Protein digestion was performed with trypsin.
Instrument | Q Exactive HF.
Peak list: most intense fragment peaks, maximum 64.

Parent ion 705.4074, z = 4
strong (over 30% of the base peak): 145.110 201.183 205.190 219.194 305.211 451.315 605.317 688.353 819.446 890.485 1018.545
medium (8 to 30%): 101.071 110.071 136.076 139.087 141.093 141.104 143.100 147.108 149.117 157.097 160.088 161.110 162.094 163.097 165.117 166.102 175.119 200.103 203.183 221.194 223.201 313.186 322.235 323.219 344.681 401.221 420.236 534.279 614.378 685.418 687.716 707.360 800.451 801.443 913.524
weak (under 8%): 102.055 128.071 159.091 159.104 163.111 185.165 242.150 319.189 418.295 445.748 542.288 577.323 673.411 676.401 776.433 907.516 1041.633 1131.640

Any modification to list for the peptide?
Yes: an iTRAQ 8-plex tag on the N-terminus, an iTRAQ 8-plex tag on K12 and an iTRAQ 8-plex tag on K17.

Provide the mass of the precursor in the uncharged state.
2817.600 Da, found by subtracting 1.00728 from the m/z and multiplying the difference by 4.

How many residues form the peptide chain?
It has 17 residues.

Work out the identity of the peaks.
  451.315 y1+
  614.378 y2+
  685.418 y3+
  800.451 y4+
  913.524 y5+
  673.411 y6++
  420.236 b1+
  534.279 b2+
  605.317 b3+
  819.446 b5+
  890.485 b6+
  1018.545 b7+
  688.353 b4-H2O+
  801.443 b5-H2O+
  577.323 a3+
  313.186 int LAQ
  101.071 imm. Q
  136.076 imm. Y
  305.211 whole tag

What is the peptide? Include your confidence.
[iTRAQ8plex]-DNATLAQLVQDK[iTRAQ8plex]LDAYK[iTRAQ8plex]
Reliability: confident, 99%

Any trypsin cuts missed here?
Uncut after K12; total 1.

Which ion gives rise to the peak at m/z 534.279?
m/z 534.279 is assigned as b2+, that is, the first 2 residues (DN), charge 1+.

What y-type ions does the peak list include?
y1, y2, y3, y4, y5 and y6.